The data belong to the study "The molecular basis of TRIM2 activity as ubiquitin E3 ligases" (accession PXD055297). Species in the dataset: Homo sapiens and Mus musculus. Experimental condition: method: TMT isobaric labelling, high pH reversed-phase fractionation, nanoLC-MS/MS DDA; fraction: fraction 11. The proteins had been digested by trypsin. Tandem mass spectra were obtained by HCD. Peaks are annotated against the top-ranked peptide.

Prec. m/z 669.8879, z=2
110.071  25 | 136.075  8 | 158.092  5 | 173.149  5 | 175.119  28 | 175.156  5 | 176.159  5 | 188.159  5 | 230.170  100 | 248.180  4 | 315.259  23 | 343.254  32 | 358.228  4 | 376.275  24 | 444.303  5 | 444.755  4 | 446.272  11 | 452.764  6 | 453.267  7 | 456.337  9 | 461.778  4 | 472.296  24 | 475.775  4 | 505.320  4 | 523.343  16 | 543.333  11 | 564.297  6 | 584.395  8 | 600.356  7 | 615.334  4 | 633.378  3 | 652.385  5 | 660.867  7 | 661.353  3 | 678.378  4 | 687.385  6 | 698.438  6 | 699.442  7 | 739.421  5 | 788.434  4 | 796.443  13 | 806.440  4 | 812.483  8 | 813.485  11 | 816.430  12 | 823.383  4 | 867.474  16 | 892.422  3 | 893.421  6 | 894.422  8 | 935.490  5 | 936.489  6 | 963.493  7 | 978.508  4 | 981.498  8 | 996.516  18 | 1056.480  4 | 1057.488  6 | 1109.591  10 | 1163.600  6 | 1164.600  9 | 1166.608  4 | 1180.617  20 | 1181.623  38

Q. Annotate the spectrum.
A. 230.170 is whole tag, 315.259 is a1, 343.254 is b1, 376.275 is y1, 444.303 is a2, 472.296 is b2, 523.343 is y2, 543.333 is b3, 600.356 is b4, 652.385 is y3, 687.385 is b5, 739.421 is y4, 788.434 is a6, 796.443 is y5, 816.430 is b6, 867.474 is y6, 963.493 is b7, 978.508 is y7-H2O, 996.516 is y7

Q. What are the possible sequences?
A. [+229.1629]-IEAGSEFK[+229.1629]
Certainty: 0.99

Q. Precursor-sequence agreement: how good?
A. Compared with the calculated m/z (669.8871), the error amounts to +1.2 ppm.

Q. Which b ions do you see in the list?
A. b1, b2, b3, b4, b5, b6 and b7.

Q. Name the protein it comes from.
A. Death-associated protein kinase 3 (Dapk3, O54784, Mus musculus), residues 168 to 175.

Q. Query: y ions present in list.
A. y1, y2, y3, y4, y5, y6 and y7.